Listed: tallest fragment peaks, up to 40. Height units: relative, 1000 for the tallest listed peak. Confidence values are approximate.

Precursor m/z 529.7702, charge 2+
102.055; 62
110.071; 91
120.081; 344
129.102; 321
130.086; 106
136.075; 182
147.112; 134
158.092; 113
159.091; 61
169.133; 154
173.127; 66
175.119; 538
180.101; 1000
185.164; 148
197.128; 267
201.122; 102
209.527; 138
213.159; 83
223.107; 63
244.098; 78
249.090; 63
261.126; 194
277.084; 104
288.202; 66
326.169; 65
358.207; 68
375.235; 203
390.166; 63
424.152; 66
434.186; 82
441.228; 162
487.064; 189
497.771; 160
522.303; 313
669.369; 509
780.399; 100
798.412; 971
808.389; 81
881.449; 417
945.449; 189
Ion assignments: y1 +R = 175.12 | y2 +L = 288.20 | y3 +S = 375.24 | y4 +F = 522.30 | y5 +F = 669.37 | y6 +E = 798.41 | y7 +M[+15.9949] = 945.45 | b2 +IM[+15.9949] = 261.13 | b3 +E = 390.17 | y1-NH3 = 158.09 | y3-NH3 = 358.21 | y6-H2O = 780.40 | y7-CH4SO = 881.45 | b2-CH4SO = 197.13 | b3-CH4SO = 326.17 | parent-CH4SO++ = 497.77 | internal SL-CO = 173.13 | internal SL = 201.12 | internal M[+15.9949]E-CO = 249.09 | internal M[+15.9949]E = 277.08 | internal M[+15.9949]EF = 424.15 | E immonium = 102.06 | F immonium = 120.08
Sequence: IM[+15.9949]EFFSLR (99%)
Formula: C49H75N11O13S
Monoisotopic mass: 1057.5267 Da
Precursor mass error: -0.8 ppm
Share of listed intensity explained: 62%
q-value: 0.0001
Protein match: 11-beta-hydroxysteroid dehydrogenase 1 (Hsd11b1, P50172)
Precursor neutral mass: 1057.526 Da
Order taken from the database: none

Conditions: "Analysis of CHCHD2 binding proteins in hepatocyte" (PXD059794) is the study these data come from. Species sampled: Mus musculus. The proteins had been digested by trypsin. Mass spectrometer used: Q Exactive HF.